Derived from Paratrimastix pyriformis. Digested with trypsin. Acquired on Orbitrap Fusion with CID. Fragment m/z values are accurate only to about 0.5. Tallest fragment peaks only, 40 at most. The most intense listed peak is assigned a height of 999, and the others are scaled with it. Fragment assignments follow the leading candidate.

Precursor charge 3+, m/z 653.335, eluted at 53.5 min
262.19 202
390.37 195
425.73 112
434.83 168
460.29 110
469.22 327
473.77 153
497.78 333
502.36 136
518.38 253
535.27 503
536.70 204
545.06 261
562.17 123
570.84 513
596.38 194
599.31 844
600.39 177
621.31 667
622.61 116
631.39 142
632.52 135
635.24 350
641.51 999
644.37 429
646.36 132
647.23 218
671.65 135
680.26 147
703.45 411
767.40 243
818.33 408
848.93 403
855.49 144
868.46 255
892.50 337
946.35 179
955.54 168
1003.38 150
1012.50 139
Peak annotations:
m/z 262.19: y2+ +SR
m/z 390.37: y3+ +Q
m/z 518.38: y4+ +Q
m/z 646.36: y5+ +Q
m/z 703.45: y6+ +G
m/z 818.33: y7+ +D
m/z 946.35: y9+ +GA
m/z 473.77: y9++
m/z 1003.38: y10+ +G
m/z 502.36: y10++
m/z 596.38: y12++ +TS
m/z 680.26: y14++ +PA
m/z 599.31: b5+
m/z 767.40: b7+ +PA
m/z 868.46: b8+ +T
m/z 955.54: b9+ +S
m/z 1012.50: b10+ +G
m/z 535.27: b11++ +G
m/z 570.84: b12++ +A
m/z 848.93: b17++
m/z 892.50: b18++ +S
m/z 469.22: b9-H2O++
m/z 497.78: b10-H2O++
m/z 600.39: b5+ 13C
Suggested sequence: [TMT6plex]-LAGGAPATSGGADGQQQSR
Conf.: 99%
Formula: C76[13C]4H133N26[15N]O30 | Calculated monoisotopic mass: 1956.9816 Da | Intensity explained: 61% | Protein: Uncharacterized protein (PAPYR_9643, A0ABQ8UAH4) | Stretches of unproven order: L1-A5, P6-A7